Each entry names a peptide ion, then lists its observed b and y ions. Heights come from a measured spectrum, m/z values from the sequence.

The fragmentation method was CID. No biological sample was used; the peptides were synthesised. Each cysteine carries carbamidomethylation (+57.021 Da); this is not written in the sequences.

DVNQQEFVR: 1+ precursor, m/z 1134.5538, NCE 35
421.256: 7 y3
457.204: 1 b4
550.298: 1 y4
678.357: 3 y5
714.305: 3 b6
806.416: 3 y6
861.374: 3 b7
920.458: 3 y7
960.442: 2 b8
1019.527: 100 y8

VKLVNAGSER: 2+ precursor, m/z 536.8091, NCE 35
175.119: 2 y1
228.171: 15 b2
341.255: 12 b3
341.716: 3 b7 2+
391.194: 2 y3
423.227: 2 y8 2+
440.323: 7 b4
448.215: 12 y4
449.753: 3 b9 2+
487.275: 32 y9 2+
519.252: 15 y5
554.366: 2 b5
625.403: 4 b6
633.295: 38 y6
732.363: 45 y7
845.448: 100 y8
898.499: 3 b9

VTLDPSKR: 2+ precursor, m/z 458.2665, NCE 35
175.119: 5 y1
201.123: 22 b2
244.153: 11 y4 2+
301.666: 5 y5 2+
314.207: 2 b3
358.208: 46 y6 2+
390.246: 2 y3
408.732: 75 y7 2+
429.234: 35 b4
487.299: 100 y4
602.326: 41 y5
715.410: 62 y6
741.414: 4 b7
816.457: 7 y7

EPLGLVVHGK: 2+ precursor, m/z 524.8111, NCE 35
204.134: 27 y2
227.103: 1 b2
326.711: 2 y6 2+
340.187: 2 b3
341.193: 28 y3
355.221: 6 y7 2+
397.208: 2 b4
411.763: 52 y8 2+
423.248: 2 b8 2+
440.262: 65 y4
460.290: 44 y9 2+
510.292: 8 b5
539.330: 100 y5
609.361: 9 b6
652.414: 11 y6
708.429: 8 b7
709.436: 35 y7
822.520: 9 y8
845.488: 15 b8
902.509: 5 b9

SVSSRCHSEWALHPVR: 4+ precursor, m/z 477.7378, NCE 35
186.124: 2 y3 2+
187.108: 3 b2
254.653: 2 y4 2+
371.240: 12 y3
407.685: 3 b7 2+
439.753: 2 y7 2+
451.201: 3 b8 2+
464.559: 1 y11 3+
467.551: 1 b12 3+
504.275: 5 y8 2+
508.299: 4 y4
513.237: 6 b13 3+
515.722: 1 b9 2+
545.588: 3 b14 3+
547.791: 4 y9 2+
574.615: 100 y14 3+
607.637: 4 y15 3+
608.762: 2 b10 2+
621.383: 1 y5
644.280: 4 b11 2+
677.304: 1 b6
692.420: 3 y6
700.822: 7 b12 2+
769.352: 2 b13 2+

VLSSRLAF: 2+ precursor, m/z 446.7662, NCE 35
166.086: 15 y1
213.160: 34 b2
237.123: 5 y2
300.192: 6 b3
350.207: 5 y3
364.227: 12 b7 2+
387.224: 1 b4
397.232: 2 y7 2+
506.309: 1 y4
543.325: 2 b5
593.341: 4 y5
656.409: 7 b6
680.373: 100 y6
727.446: 30 b7
793.457: 3 y7

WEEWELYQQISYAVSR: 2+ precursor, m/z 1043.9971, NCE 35
316.129: 4 b2
361.219: 9 y3
432.257: 25 y4
445.172: 13 b3
595.320: 29 y5
607.812: 1 y10 2+
631.251: 5 b4
664.354: 3 y11 2+
682.352: 91 y6
760.294: 12 b5
795.436: 38 y7
821.915: 4 y13 2+
873.378: 23 b6
886.436: 5 y14 2+
923.495: 55 y8
950.957: 1 y15 2+
1036.441: 2 b7
1051.553: 50 y9
1164.500: 18 b8
1214.616: 100 y10
1292.558: 19 b9
1327.700: 55 y11
1405.642: 42 b10
1456.743: 31 y12
1492.674: 13 b11
1642.822: 16 y13
1655.738: 10 b12
1726.775: 9 b13
1771.865: 6 y14
1825.843: 18 b14
1912.875: 2 b15

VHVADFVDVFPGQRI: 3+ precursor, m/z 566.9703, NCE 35
237.135: 1 b2
285.672: 99 y5 2+
288.203: 4 y2
359.206: 56 y6 2+
384.706: 6 b7 2+
408.740: 6 y7 2+
416.262: 6 y3
442.219: 19 b8 2+
466.253: 8 y8 2+
473.283: 26 y4
491.753: 100 b9 2+
515.788: 32 y9 2+
522.267: 4 b5
570.336: 6 y5
613.814: 10 b11 2+
642.325: 3 b12 2+
669.336: 10 b6
706.354: 9 b13 2+
717.404: 61 y6
731.888: 8 y13 2+
768.404: 11 b7
784.404: 20 b14 2+
816.473: 5 y7
883.431: 59 b8
931.500: 6 y8
982.499: 75 b9
1030.568: 19 y9
1129.568: 34 b10

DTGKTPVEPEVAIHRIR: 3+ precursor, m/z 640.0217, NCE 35
288.203: 1 y2
402.198: 3 b4
432.780: 3 y7 2+
503.246: 8 b5
545.828: 20 y9 2+
581.363: 1 y4
610.349: 4 y10 2+
612.809: 3 b12 2+
659.883: 2 y11 2+
699.367: 2 b7
708.410: 100 y12 2+
758.933: 41 y13 2+
822.981: 3 y14 2+
828.410: 2 b8
851.492: 8 y15 2+
872.473: 2 b16 2+

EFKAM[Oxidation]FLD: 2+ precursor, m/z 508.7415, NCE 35
247.129: 24 y2
277.118: 3 b2
394.197: 45 y3
442.223: 100 b7 2+
541.233: 7 y4
612.270: 10 y5
623.286: 10 b5
740.365: 21 y6
770.354: 14 b6
883.438: 10 b7

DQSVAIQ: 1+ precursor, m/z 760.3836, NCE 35
244.093: 2 b2
260.160: 1 y2
331.198: 5 y3
430.266: 8 y4
501.230: 26 b5
517.298: 5 y5
614.314: 100 b6

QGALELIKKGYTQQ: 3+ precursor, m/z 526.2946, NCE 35
257.124: 17 b3
376.183: 8 y3
426.732: 25 y7 2+
483.274: 25 y8 2+
499.251: 17 b5
539.816: 100 y9 2+
596.267: 42 y5
604.338: 33 y10 2+
651.874: 17 b12 2+
660.880: 33 y11 2+
696.398: 50 y12 2+
715.904: 83 b13 2+
724.362: 42 y6
725.419: 25 b7
852.457: 8 y7